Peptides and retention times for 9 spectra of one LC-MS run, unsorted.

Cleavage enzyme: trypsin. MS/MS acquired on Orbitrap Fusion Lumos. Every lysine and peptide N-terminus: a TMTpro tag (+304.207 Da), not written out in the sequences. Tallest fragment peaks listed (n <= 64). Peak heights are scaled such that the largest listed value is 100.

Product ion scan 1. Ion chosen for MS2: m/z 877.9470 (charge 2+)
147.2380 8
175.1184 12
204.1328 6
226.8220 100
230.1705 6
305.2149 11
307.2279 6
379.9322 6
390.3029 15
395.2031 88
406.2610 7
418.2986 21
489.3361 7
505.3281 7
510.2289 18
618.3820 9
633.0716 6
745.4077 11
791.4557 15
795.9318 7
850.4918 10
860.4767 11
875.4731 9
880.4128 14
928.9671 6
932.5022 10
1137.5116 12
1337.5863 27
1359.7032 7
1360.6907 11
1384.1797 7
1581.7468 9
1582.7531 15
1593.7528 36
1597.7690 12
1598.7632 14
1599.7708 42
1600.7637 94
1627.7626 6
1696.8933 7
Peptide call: IAEQEGIAEDGYR
Estimated confidence: secure
Ion assignments:
mz,ion
175.12,y1
305.21,cleaved tag
390.30,a1
395.20,y3
418.30,b1
489.34,b2
510.23,y4
618.38,b3
875.47,b5
880.41,y8
932.50,b6
1137.51,y10
1337.59,y12
1360.69,b10
RT: 52.5 min

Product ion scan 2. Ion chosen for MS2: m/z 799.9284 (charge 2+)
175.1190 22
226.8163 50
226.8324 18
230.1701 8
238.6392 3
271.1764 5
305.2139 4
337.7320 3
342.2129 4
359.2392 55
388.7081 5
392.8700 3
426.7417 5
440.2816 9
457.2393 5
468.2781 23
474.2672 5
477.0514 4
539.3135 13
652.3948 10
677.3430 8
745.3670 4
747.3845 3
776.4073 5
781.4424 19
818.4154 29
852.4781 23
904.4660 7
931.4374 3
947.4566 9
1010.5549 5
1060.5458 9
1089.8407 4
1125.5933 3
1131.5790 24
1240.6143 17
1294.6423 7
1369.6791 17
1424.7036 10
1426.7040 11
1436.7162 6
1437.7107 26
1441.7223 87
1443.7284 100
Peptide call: YALEAWSDALR
Estimated confidence: secure
Ion assignments:
mz,ion
175.12,y1
271.18,y2-NH3
305.21,cleaved tag
342.21,y3-NH3
359.24,y3
440.28,a1
457.24,y4-NH3
468.28,b1
474.27,y4
539.31,b2
652.39,b3
747.38,y6
781.44,b4
818.42,y7
852.48,b5
947.46,y8
1060.55,y9
1125.59,b7
1131.58,y10
1240.61,b8
RT: 83.9 min

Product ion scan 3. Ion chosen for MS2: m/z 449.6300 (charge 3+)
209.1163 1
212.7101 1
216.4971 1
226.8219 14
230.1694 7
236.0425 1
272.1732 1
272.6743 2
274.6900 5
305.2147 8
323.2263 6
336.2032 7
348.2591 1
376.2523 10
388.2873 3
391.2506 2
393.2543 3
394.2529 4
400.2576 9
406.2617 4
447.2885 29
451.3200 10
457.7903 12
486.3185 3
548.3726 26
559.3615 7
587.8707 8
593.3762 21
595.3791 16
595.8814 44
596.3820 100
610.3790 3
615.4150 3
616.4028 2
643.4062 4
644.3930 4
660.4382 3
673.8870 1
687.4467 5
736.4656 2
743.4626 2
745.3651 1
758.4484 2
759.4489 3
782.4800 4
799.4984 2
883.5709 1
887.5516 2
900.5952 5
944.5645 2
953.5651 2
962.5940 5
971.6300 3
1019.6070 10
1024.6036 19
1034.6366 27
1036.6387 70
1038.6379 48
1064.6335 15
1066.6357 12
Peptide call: AAPVRPK
Estimated confidence: secure
Ion assignments:
mz,ion
274.69,y2^2
305.21,cleaved tag
348.26,a1
376.25,b1
391.25,b5-H2O^2
400.26,b5^2
447.29,b2
451.32,y1
486.32,y6^2
548.37,y2
615.42,a4
643.41,b4
687.45,y3-NH3
782.48,b5-NH3
883.57,y5-NH3
900.60,y5
971.63,y6
RT: 36.3 min

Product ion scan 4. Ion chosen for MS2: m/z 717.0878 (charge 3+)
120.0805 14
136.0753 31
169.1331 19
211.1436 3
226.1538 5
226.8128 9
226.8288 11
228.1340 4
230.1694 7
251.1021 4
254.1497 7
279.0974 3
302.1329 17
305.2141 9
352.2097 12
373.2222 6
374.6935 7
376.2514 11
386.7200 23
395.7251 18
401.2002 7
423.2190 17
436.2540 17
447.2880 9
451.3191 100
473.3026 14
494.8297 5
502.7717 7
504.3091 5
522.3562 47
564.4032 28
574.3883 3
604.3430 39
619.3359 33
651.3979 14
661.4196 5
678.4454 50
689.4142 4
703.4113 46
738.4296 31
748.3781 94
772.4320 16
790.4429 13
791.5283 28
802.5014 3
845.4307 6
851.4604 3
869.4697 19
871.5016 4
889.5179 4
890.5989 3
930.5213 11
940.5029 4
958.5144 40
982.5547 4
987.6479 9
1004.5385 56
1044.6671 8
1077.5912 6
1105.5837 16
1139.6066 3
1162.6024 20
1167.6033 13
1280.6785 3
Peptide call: AAGDEPLFGPVLNIK
Estimated confidence: secure
Ion assignments:
mz,ion
120.08,imm. F
211.14,PL internal
228.13,LN internal
254.15,GPV internal
305.21,cleaved tag
376.25,b1
447.29,b2
451.32,y1
504.31,b3
564.40,y2
619.34,b4
661.42,y3-NH3
678.45,y3
748.38,b5
791.53,y4
845.43,b6
890.60,y5
930.52,a7
940.50,b7-H2O
958.51,b7
987.65,y6
1044.67,y7
1077.59,a8
1105.58,b8
1162.60,b9
RT: 86.6 min

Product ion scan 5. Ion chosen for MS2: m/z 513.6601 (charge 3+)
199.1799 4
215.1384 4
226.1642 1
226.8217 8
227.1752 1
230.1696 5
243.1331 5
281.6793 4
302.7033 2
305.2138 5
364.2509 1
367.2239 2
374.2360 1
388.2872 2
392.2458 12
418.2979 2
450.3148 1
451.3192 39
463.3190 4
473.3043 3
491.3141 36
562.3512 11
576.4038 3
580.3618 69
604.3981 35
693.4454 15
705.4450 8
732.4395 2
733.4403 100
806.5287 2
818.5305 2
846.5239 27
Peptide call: SVLELIEK
Estimated confidence: secure
Ion assignments:
mz,ion
199.18,LI-CO internal
215.14,LE-CO internal
226.16,y1^2
227.18,LI internal
243.13,LE internal
281.68,y2-H2O^2
305.21,cleaved tag
364.25,a1
392.25,b1
451.32,y1
463.32,a2
473.30,b2-H2O
491.31,b2
562.35,y2-H2O
576.40,a3
580.36,y2
604.40,b3
693.45,y3
705.45,a4
733.44,b4
806.53,y4
818.53,a5
846.52,b5
RT: 84.8 min

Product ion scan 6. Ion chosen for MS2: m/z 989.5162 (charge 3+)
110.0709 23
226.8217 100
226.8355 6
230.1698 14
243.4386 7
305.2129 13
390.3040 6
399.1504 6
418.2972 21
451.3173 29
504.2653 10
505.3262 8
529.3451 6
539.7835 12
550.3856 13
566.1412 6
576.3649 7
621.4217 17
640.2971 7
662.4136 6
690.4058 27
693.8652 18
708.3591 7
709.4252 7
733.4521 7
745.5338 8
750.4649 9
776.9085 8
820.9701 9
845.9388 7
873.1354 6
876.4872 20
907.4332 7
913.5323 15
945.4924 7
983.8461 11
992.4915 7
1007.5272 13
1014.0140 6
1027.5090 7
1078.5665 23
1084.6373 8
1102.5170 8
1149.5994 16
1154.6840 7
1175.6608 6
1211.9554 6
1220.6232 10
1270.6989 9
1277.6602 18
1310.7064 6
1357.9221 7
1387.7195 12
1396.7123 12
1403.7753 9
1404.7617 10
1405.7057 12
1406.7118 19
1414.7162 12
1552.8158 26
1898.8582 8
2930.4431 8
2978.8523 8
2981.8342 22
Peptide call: LSANWMAAAGHPGEDAGLYEAVK
Estimated confidence: secure
Ion assignments:
mz,ion
110.07,imm. H
305.21,cleaved tag
390.30,a1
399.15,PGED internal
418.30,b1
451.32,y1
505.33,b2
550.39,y2
576.36,b3
621.42,y3
662.41,a4
690.41,b4
750.46,y4
776.91,y12^2
876.49,b5
913.53,y5
983.85,precursor-NH3^3
1007.53,b6
1027.51,b18^2
1078.57,b7
1149.60,b8
1220.62,b9
1277.66,b10
1396.71,b11-H2O
1414.72,b11
1552.82,y12
RT: 80.1 min

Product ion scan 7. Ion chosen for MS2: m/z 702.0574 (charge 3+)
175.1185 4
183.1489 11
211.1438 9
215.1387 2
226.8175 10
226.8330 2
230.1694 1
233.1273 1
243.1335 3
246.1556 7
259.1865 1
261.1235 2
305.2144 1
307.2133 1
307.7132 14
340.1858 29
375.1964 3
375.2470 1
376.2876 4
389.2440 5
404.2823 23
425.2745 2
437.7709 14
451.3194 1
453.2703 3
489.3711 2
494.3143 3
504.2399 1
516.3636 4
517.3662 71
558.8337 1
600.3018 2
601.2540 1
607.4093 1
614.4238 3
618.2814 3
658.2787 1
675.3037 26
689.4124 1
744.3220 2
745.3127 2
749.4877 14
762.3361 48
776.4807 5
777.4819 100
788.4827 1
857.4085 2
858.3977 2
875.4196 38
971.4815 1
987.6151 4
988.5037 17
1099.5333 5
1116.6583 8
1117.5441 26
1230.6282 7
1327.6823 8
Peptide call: VIPYPIEIISGNEEAR
Estimated confidence: secure
Ion assignments:
mz,ion
175.12,y1
183.15,IP-CO internal
211.14,IP internal
215.14,IE-CO internal
233.13,PY-CO internal
243.13,IE internal
246.16,y2
261.12,PY internal
305.21,cleaved tag
340.19,PIE internal
375.20,y3
376.29,a1
404.28,b1
453.27,PIEI internal
489.37,a2
504.24,y4
517.37,b2
600.30,PYPIE internal
601.25,y5-NH3
614.42,b3
618.28,y5
658.28,y6-NH3
675.30,y6
744.32,y7-H2O
745.31,y7-NH3
749.49,a4
762.34,y7
777.48,b4
857.41,y8-H2O
858.40,y8-NH3
875.42,y8
971.48,y9-NH3
987.62,b6
988.50,y9
1099.53,y10-H2O
1116.66,b7
1117.54,y10
1230.63,y11
1327.68,y12
RT: 87.7 min

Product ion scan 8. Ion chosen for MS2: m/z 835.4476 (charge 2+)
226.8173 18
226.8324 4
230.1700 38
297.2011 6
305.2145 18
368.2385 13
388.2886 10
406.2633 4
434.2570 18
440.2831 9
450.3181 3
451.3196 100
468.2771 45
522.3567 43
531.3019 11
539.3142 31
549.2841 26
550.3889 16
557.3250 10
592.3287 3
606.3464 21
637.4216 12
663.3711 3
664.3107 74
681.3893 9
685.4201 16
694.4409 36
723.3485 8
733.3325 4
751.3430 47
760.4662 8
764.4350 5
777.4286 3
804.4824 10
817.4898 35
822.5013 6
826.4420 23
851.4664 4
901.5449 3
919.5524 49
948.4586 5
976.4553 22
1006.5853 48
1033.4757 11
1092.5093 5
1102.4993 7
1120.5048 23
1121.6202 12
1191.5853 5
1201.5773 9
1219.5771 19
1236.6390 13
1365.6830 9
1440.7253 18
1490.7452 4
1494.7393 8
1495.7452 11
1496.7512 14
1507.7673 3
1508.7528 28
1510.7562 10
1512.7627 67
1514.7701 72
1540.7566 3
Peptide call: EDDSPQGSVK
Estimated confidence: secure
Ion assignments:
mz,ion
305.21,cleaved tag
406.26,a1
434.26,b1
451.32,y1
549.28,b2
550.39,y2
637.42,y3
664.31,b3
694.44,y4
723.35,a4
733.33,b4-H2O
751.34,b4
804.48,y5-H2O
822.50,y5
826.44,precursor-H2O^2
901.54,y6-H2O
919.55,y6
948.46,a6
976.46,b6
1006.59,y7
1033.48,b7
1092.51,a8
1102.50,b8-H2O
1120.50,b8
1121.62,y8
1191.59,a9
1219.58,b9
1236.64,y9
RT: 38.4 min

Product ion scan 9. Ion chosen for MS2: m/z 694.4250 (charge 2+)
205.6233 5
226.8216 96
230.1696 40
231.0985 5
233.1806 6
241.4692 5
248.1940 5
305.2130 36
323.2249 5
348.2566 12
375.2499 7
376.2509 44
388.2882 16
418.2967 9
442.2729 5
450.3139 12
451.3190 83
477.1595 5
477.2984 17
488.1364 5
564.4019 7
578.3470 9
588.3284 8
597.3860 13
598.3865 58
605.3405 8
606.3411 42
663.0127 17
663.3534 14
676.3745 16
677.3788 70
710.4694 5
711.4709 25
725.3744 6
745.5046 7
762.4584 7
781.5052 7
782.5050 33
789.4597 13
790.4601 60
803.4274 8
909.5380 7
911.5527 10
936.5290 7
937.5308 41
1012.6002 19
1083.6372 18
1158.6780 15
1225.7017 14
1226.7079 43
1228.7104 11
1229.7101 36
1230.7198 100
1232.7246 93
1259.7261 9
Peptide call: ATEALFK
Estimated confidence: secure
Ion assignments:
mz,ion
231.10,TE internal
305.21,cleaved tag
348.26,a1
376.25,b1
451.32,y1
477.30,b2
578.35,a3
588.33,b3-H2O
598.39,y2
606.34,b3
677.38,b4
711.47,y3
782.51,y4
790.46,b5
909.54,a6
911.55,y5
937.53,b6
1012.60,y6
RT: 66.0 min